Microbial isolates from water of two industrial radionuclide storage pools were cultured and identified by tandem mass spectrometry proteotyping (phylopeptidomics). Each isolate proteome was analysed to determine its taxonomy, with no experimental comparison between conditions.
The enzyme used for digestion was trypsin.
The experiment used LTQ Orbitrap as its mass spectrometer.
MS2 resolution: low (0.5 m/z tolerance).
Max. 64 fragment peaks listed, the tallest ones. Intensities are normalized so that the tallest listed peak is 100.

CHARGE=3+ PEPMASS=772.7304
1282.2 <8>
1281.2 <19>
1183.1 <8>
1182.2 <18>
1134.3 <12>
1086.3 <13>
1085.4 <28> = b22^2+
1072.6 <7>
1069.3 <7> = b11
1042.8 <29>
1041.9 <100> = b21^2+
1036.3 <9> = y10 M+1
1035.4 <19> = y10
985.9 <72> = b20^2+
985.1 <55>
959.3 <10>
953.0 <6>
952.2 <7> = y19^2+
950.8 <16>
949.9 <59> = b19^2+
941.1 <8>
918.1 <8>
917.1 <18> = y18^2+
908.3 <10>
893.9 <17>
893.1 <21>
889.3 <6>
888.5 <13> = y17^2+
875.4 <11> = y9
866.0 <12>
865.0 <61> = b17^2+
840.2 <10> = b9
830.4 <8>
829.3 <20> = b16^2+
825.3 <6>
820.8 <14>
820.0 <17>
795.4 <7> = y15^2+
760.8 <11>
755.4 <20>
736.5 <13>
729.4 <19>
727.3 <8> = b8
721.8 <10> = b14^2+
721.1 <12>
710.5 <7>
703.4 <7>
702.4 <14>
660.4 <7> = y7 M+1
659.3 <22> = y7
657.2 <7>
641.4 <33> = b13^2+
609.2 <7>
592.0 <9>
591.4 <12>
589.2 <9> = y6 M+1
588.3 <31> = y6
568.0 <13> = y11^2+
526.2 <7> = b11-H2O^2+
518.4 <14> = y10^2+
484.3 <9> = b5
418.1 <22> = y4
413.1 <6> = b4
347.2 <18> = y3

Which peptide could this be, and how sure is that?
VAELAGDAIDNIVC(+57.02)SEAGLALSK
Match confidence: 0.99

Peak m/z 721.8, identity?
m/z 721.8 represents b14^2+, namely the first 14 residues (VAELAGDAIDNIVC), charge 2+.

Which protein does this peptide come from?
Branched-chain amino acid ABC transporter substrate-binding protein (C0Q88_17500, A0A2N4TNV7, Ralstonia pickettii), residues 285 to 307; number of other genes with the same peptide: 2.

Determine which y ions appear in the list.
y3, y4, y6, y7, y9, y10, y11, y15, y17, y18 and y19.